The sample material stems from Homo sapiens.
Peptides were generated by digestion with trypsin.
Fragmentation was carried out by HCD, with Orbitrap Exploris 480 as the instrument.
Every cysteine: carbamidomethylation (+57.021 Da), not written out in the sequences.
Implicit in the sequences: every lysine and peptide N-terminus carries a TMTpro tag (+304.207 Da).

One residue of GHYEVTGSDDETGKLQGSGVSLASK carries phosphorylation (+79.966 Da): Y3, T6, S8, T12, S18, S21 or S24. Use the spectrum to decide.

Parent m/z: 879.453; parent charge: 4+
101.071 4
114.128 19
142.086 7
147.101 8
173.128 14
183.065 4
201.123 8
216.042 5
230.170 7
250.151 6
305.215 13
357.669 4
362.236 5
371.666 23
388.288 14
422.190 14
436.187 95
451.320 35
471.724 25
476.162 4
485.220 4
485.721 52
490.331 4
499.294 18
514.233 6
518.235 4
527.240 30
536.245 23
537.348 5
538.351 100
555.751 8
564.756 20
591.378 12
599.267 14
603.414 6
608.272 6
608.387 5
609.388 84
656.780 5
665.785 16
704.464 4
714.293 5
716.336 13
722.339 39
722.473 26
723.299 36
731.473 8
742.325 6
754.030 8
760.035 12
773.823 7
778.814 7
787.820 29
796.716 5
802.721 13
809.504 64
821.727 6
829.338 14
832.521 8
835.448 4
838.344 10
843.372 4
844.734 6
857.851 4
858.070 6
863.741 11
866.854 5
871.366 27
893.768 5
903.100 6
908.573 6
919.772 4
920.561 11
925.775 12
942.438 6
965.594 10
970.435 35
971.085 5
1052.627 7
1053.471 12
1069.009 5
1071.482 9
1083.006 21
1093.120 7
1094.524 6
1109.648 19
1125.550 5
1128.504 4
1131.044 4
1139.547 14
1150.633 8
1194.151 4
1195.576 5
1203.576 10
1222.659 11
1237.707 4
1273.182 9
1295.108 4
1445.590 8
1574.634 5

Position of the modification: Y3. Written out: GHY(ph)EVTGSDDETGKLQGSGVSLASK. Checked against b4^2 at 436.187, b5^2 at 485.721 and b5 at 970.435: Y3 fits, no fit for T6. b4^2 at 436.187, b5^2 at 485.721 and b5 at 970.435 can be matched with the modification on Y3, but not with it on S8. The ion evidence from b4^2 at 436.187, b5^2 at 485.721 and b10^2 at 723.299 matches a modified Y3 and not a modification on T12.

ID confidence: confident
Fragment matches: [(451.320, "y1"), (538.351, "y2"), (609.388, "y3"), (722.473, "y4"), (809.504, "y5"), (908.573, "y6"), (965.594, "y7"), (1052.627, "y8"), (1109.648, "y9"), (1237.707, "y10"), (920.561, "y13^2"), (971.085, "y14^2"), (1093.120, "y16^2"), (1150.633, "y17^2"), (1194.151, "y18^2"), (1222.659, "y19^2"), (1273.182, "y20^2"), (362.236, "b1"), (499.294, "b2"), (250.151, "b2^2"), (742.325, "b3"), (371.666, "b3^2"), (871.366, "b4"), (436.187, "b4^2"), (970.435, "b5"), (485.721, "b5^2"), (1071.482, "b6"), (536.245, "b6^2"), (1128.504, "b7"), (564.756, "b7^2"), (608.272, "b8^2"), (665.785, "b9^2"), (1445.590, "b10"), (723.299, "b10^2"), (1574.634, "b11"), (787.820, "b11^2"), (838.344, "b12^2"), (866.854, "b13^2"), (1083.006, "b14^2"), (722.339, "b14^3"), (1139.547, "b15^2"), (760.035, "b15^3"), (1203.576, "b16^2"), (802.721, "b16^3"), (821.727, "b17^3"), (591.378, "y3-H2O"), (704.464, "y4-H2O"), (1053.471, "b6-H2O"), (527.240, "b6-H2O^2"), (555.751, "b7-H2O^2"), (599.267, "b8-H2O^2"), (656.780, "b9-H2O^2"), (714.293, "b10-H2O^2"), (778.814, "b11-H2O^2"), (829.338, "b12-H2O^2"), (857.851, "b13-H2O^2"), (1131.044, "b15-NH3^2"), (1295.108, "b19-H2O^2"), (843.372, "a4"), (942.438, "a5"), (173.128, "int. VT-CO"), (201.123, "int. VT"), (490.331, "int. GK"), (603.414, "int. GKL"), (731.473, "int. GKLQ"), (101.071, "immonium Q"), (216.042, "immonium Y(ph)"), (305.215, "whole tag")]